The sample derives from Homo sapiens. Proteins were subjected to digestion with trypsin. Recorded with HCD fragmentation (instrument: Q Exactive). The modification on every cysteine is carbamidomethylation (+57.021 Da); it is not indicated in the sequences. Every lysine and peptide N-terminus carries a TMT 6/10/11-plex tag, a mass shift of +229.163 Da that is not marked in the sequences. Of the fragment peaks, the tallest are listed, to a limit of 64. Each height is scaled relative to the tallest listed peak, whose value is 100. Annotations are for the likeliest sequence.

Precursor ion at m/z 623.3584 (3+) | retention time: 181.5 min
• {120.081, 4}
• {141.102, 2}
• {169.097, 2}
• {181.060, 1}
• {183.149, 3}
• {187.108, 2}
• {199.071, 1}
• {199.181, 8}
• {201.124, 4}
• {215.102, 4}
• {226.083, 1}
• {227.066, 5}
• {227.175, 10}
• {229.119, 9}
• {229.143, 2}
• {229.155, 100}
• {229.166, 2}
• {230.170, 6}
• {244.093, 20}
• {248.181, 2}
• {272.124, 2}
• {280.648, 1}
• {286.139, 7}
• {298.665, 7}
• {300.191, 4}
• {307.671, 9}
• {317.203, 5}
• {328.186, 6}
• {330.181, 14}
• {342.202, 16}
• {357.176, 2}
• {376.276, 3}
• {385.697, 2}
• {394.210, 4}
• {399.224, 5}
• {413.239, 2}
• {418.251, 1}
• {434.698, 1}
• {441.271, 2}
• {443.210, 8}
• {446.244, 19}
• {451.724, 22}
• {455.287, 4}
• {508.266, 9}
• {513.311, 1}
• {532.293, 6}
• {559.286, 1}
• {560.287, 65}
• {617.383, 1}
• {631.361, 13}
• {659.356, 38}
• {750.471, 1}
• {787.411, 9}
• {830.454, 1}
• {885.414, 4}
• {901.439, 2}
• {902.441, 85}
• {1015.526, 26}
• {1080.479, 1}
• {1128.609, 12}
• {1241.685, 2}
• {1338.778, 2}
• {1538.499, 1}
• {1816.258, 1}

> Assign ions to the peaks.
229.155 [y2 +PL] | 300.191 [y3 +A] | 317.203 [b1 +S] | 446.244 [b2 +E] | 560.287 [b3 +N] | 659.356 [b4 +V] | 787.411 [b5 +Q] | 902.441 [b6 +D] | 1015.526 [b7 +L] | 1128.609 [b8 +L] | 1241.685 [b9 +L] | 885.414 [b6-NH3] | 418.251 [a2] | 532.293 [a3] | 631.361 [a4] | 141.102 [internal AP-CO] | 169.097 [internal AP] | 187.108 [internal DV-CO] | 199.181 [internal LL-CO] | 201.124 [internal DL-CO] | 215.102 [internal DV] | 226.083 [internal EN-H2O] | 227.175 [internal LL] | 229.119 [internal DL] | 244.093 [internal EN] | 286.139 [internal DVA] | 328.186 [internal LDV] | 342.202 [internal DLL] | 357.176 [internal QDL] | 399.224 [internal LDVA] | 441.271 [internal LLDV] | 455.287 [internal DLLL] | 230.170 [cleaved tag]

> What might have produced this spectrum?
SENVQDLLLLDVAPL (99%)

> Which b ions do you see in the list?
b1, b2, b3, b4, b5, b6, b7, b8 and b9.

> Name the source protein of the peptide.
Heat shock 70 kDa protein 1A (HSPA1A, P0DMV8), residues 385 to 399.